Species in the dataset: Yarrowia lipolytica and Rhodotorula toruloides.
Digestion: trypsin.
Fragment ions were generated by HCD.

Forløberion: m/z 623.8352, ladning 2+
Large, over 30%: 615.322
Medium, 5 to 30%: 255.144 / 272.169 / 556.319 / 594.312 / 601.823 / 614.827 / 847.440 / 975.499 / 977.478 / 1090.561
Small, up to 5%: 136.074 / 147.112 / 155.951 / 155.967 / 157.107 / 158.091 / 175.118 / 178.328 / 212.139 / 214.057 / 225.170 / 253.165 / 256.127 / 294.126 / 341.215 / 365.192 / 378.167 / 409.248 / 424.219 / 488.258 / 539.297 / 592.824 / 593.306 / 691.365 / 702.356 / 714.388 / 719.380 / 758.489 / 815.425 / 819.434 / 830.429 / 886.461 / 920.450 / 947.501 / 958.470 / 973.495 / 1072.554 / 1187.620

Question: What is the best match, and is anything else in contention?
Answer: RLGTQYQQPR
Estimated confidence: 99%

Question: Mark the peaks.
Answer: 615.32 (precursor-NH3 2+) | 975.50 (b8) | 255.14 (y2-NH3) | 1090.56 (y9) | 614.83 (precursor-H2O 2+) | 977.48 (y8) | 847.44 (b7) | 556.32 (b5) | 272.17 (y2) | 157.11 (y1-H2O) | 719.38 (b6) | 947.50 (a8) | 691.37 (y5) | 1072.55 (b9) | 175.12 (y1) | 136.07 (imm. Y) | 958.47 (b8-NH3) | 158.09 (y1-NH3) | 920.45 (y7) | 424.22 (b7 2+) | 702.36 (b6-NH3) | 830.43 (b7-NH3) | 539.30 (b5-NH3) | 253.17 (b2-NH3) | 488.26 (b8 2+)

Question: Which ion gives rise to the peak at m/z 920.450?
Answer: Assignment for m/z 920.450: y7, i.e. the last 7 residues (TQYQQPR), charge 1+.

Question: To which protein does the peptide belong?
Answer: Coatomer subunit alpha (RHTO0S_13e04566g, A0A061BGH0, Rhodotorula toruloides), residues 365 to 374 (other genes whose proteins hold it: 2).

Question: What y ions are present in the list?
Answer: y1, y2, y5, y7, y8 and y9.

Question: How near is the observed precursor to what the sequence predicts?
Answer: Calculated m/z 623.8362 implies an error of -1.6 ppm.